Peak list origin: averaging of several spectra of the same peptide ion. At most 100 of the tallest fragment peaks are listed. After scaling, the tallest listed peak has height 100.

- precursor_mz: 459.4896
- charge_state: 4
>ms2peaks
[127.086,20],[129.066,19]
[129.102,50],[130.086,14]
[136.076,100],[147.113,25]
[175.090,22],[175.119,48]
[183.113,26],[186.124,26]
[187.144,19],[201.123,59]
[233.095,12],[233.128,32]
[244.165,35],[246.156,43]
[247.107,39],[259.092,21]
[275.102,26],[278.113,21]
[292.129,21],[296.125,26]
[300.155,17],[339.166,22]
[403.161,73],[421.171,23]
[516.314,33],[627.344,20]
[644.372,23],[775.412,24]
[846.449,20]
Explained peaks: 129.102 y1-H2O | 130.086 y1-NH3 | 136.076 imm(Y) | 147.113 y1 | 186.124 int(GK) | 244.165 y2 | 275.102 b2-H2O | 292.129 int(YQ) | 300.155 int(DIA) | 403.161 b3-H2O | 421.171 b3 | 516.314 y5 | 627.344 y6-NH3 | 644.372 y6 | 775.412 y7 | 846.449 y8
Proposed sequence: EYQVQLDIAMQSGKPK 90%
PTMs: none
Monoisotopic mass: 1833.9295 Da
Matched intensity: 55%
Protein's organism: Escherichia coli
Stretches of unproven order: E1-Q3, V4-I8, S12-K14

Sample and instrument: Source species: Escherichia coli. Fragmented using HCD.